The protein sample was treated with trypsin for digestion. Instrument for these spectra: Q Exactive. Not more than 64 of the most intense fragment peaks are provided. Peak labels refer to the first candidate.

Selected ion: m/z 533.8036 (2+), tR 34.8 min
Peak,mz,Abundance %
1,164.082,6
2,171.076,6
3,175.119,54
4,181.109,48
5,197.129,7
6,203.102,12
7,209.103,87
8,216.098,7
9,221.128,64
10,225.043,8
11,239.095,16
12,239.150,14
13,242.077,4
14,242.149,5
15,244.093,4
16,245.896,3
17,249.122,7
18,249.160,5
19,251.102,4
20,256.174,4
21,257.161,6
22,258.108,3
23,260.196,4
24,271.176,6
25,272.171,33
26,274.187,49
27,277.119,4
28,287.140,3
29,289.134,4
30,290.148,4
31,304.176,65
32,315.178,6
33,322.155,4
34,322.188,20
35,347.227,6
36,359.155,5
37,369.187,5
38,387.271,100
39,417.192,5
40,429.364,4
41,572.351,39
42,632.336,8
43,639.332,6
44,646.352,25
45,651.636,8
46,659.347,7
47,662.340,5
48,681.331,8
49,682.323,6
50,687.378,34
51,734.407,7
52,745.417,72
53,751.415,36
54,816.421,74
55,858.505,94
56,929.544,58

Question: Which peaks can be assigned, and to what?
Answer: 181.109 -> a2, 209.103 -> b2, 256.174 -> internal VR, 271.176 -> y2-NH3, 304.176 -> b3-H2O, 322.188 -> b3, 359.155 -> internal VGSD, 387.271 -> y3, 646.352 -> y6, 745.417 -> y7, 858.505 -> y8, 929.544 -> y9

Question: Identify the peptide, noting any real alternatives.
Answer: HALVGSDVRL [0.99]

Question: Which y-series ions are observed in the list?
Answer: y3, y6, y7, y8 and y9.

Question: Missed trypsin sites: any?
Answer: 1 skipped, after R9.

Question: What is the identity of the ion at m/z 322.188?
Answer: That's b3 at m/z 322.188, in other words the first 3 residues (HAL), charge 1+.